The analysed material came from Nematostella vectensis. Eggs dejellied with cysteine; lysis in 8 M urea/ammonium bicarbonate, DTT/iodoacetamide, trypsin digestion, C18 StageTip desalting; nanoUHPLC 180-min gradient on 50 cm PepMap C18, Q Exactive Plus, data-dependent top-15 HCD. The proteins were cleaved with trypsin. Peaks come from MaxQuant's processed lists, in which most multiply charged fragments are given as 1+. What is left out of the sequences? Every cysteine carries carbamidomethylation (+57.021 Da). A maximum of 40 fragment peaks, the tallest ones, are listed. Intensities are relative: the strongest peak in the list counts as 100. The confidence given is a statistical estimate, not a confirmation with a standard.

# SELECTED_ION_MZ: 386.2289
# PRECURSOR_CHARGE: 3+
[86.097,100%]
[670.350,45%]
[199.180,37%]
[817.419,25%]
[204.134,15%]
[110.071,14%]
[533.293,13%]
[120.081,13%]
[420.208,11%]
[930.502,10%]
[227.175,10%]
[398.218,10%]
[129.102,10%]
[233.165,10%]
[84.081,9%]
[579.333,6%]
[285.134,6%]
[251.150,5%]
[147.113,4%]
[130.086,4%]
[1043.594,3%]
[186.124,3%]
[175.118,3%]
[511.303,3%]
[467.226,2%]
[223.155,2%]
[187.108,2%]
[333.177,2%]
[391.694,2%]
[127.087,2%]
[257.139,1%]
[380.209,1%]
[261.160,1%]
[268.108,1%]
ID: LLLFHLSEGK
P(correct): 99%
Mods: none; Elemental formula: C55H89N13O14; Theoretical neutral mass: 1155.6652 Da; Error: -0.3 ppm; Protein: DNA damage-binding protein 1 (NEMVEDRAFT_v1g241997, A7S0J1); Position in protein: 861-870; Taxon: Nematostella vectensis; Measured neutral mass: 1155.665 Da; Residues whose order the peaks leave open: none
What each peak is:
ion	m/z
immonium L/I	86.097
y6	670.350
a2	199.180
y7	817.419
y2	204.134
immonium H	110.071
y5	533.293
immonium F	120.081
y4	420.208
y8	930.502
b2	227.175
LFH internal	398.218
y1-H2O	129.102
LF-CO internal	233.165
immonium K-NH3	84.081
FH internal	285.134
HL internal	251.150
y1	147.113
y1-NH3	130.086
y9	1043.594
y2-H2O	186.124
LLFH internal	511.303
HLSE internal	467.226
HL-CO internal	223.155
y2-NH3	187.108
y3	333.177
FH-CO internal	257.139
LF internal	261.160